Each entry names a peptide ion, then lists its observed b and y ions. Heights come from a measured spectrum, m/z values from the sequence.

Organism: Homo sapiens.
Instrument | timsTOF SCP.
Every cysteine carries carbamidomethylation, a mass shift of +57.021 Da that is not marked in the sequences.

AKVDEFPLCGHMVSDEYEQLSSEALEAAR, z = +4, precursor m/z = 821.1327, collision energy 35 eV
(299.2078, 19%) "b3"
(315.6821, 21%) "y6²⁺"
(317.1932, 22%) "y3"
(414.2347, 30%) "b4"
(423.7194, 40%) "y8²⁺"
(446.2358, 67%) "y4"
(450.7449, 28%) "b8²⁺"
(467.2354, 29%) "y9²⁺"
(543.2773, 11%) "b5"
(559.2710, 10%) "b10²⁺"
(559.3198, 63%) "y5"
(587.8068, 26%) "y11²⁺"
(627.8004, 14%) "b11²⁺"
(630.3569, 80%) "y6"
(690.3457, 42%) "b6"
(693.3207, 36%) "b12²⁺"
(742.8549, 31%) "b13²⁺"
(759.3995, 64%) "y7"
(786.3709, 19%) "b14²⁺"
(787.3985, 21%) "b7"
(798.3810, 19%) "y14²⁺"
(843.8843, 59%) "b15²⁺"
(846.4316, 82%) "y8"
(899.4105, 9%) "y16²⁺"
(900.4825, 21%) "b8"
(908.4056, 33%) "b16²⁺"
(933.4636, 100%) "y9"
(989.9373, 58%) "b17²⁺"
(1046.5476, 66%) "y10"
(1054.4586, 24%) "b18²⁺"
(1060.5132, 4%) "b9"
(1117.5347, 28%) "b10"
(1118.4879, 19%) "b19²⁺"
(1174.6062, 22%) "y11"

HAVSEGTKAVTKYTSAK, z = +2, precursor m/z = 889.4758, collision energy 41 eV
(209.1033, 73%) "b2"
(305.1819, 44%) "y3"
(308.1717, 100%) "b3"
(395.2037, 10%) "b4"
(406.2296, 69%) "y4"
(524.2463, 96%) "b5"
(569.2930, 62%) "y5"
(581.2678, 80%) "b6"
(682.3155, 32%) "b7"
(697.3879, 13%) "y6"
(798.4356, 59%) "y7"
(810.4105, 36%) "b8"
(881.4476, 72%) "b9"
(897.5040, 45%) "y8"
(968.5411, 37%) "y9"
(1254.7052, 25%) "y12"

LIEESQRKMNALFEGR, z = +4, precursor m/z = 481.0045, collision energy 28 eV
(361.1830, 72%) "y3"
(508.2514, 73%) "y4"
(692.3726, 64%) "y6"
(718.8750, 100%) "y12²⁺"
(806.4155, 22%) "y7"
(937.4560, 40%) "y8"

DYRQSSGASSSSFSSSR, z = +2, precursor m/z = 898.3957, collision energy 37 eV
(262.1510, 100%) "y2"
(435.1987, 90%) "b3"
(650.2892, 20%) "b5"
(794.3428, 14%) "b7"
(844.3795, 13%) "y8"
(865.3799, 57%) "b8"
(952.4119, 84%) "b9"
(1146.5022, 16%) "y12"

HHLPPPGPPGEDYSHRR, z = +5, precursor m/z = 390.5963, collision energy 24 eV
(243.1346, 49%) "b4²⁺"
(340.1874, 77%) "b6²⁺"
(359.6908, 55%) "y5²⁺"
(388.2092, 100%) "b3"
(485.2619, 32%) "b4"
(558.7627, 78%) "y9²⁺"
(607.2891, 54%) "y10²⁺"
(684.3262, 44%) "y12²⁺"
(718.3743, 18%) "y5"

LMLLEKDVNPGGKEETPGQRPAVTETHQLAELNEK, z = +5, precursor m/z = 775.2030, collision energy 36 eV
(245.1318, 92%) "b2"
(276.1554, 78%) "y2"
(358.2159, 74%) "b3"
(390.1983, 100%) "y3"
(503.2824, 40%) "y4"
(528.7916, 51%) "b9²⁺"
(541.2855, 37%) "y9²⁺"
(591.8093, 12%) "y10²⁺"
(600.3425, 23%) "b5"
(632.3250, 52%) "y5"
(703.3621, 70%) "y6"
(706.8544, 51%) "y12²⁺"
(762.9081, 51%) "b14²⁺"
(816.4462, 62%) "y7"
(840.4336, 50%) "y15²⁺"
(843.4645, 76%) "b7"
(926.4797, 10%) "b17²⁺"
(942.5328, 10%) "b8"
(982.5134, 84%) "y17²⁺"
(1056.5758, 34%) "b9"
(1110.0743, 40%) "y20²⁺"

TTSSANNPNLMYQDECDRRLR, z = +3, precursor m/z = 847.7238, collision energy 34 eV
(203.1026, 54%) "b2"
(300.7063, 81%) "y4²⁺"
(444.3041, 48%) "y3"
(448.2038, 46%) "b5"
(502.7563, 68%) "y7²⁺"
(562.2467, 23%) "b6"
(600.4052, 48%) "y4"
(624.2991, 100%) "y9²⁺"
(676.2897, 24%) "b7"
(884.9145, 69%) "y13²⁺"
(887.3854, 9%) "b9"
(933.4409, 84%) "y14²⁺"
(990.4623, 47%) "y15²⁺"
(1000.4694, 48%) "b10"
(1047.4838, 58%) "y16²⁺"
(1170.0344, 70%) "y19²⁺"

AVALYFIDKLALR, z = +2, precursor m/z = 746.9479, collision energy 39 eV
(242.1499, 100%) "b3"
(355.2340, 38%) "b4"
(359.2401, 35%) "y3"
(472.3242, 34%) "y4"
(518.2973, 17%) "b5"
(600.4191, 33%) "y5"
(715.4461, 74%) "y6"
(828.5302, 28%) "y7"
(975.5986, 25%) "y8"
(1134.6558, 14%) "b10"
(1138.6619, 15%) "y9"

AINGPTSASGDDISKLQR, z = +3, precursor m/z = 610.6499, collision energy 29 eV
(299.1714, 34%) "b3"
(303.1775, 94%) "y2"
(356.1928, 64%) "b4"
(416.2616, 40%) "y3"
(516.2776, 93%) "y9²⁺"
(559.7936, 11%) "y10²⁺"
(595.3122, 64%) "y11²⁺"
(631.3886, 54%) "y5"
(638.8282, 70%) "y12²⁺"
(689.3521, 74%) "y13²⁺"
(737.8784, 100%) "y14²⁺"
(744.4727, 71%) "y6"
(766.3892, 93%) "y15²⁺"
(823.4106, 59%) "y16²⁺"
(1031.5480, 22%) "y9"
(1118.5801, 29%) "y10"
(1189.6172, 11%) "y11"

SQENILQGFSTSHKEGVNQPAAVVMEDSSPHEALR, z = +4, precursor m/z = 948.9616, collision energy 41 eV
(345.1405, 48%) "b3"
(459.1834, 27%) "b4"
(488.2827, 39%) "y4"
(572.2675, 46%) "b5"
(625.3416, 100%) "y5"
(636.2879, 36%) "y11²⁺"
(685.3515, 17%) "b6"
(685.8221, 61%) "y12²⁺"
(722.3944, 43%) "y6"
(806.3934, 32%) "y15²⁺"
(809.4265, 37%) "y7"
(813.4101, 35%) "b7"
(870.4316, 20%) "b8"
(896.4584, 36%) "y8"
(1182.5842, 18%) "y22²⁺"
(1271.5685, 46%) "y11"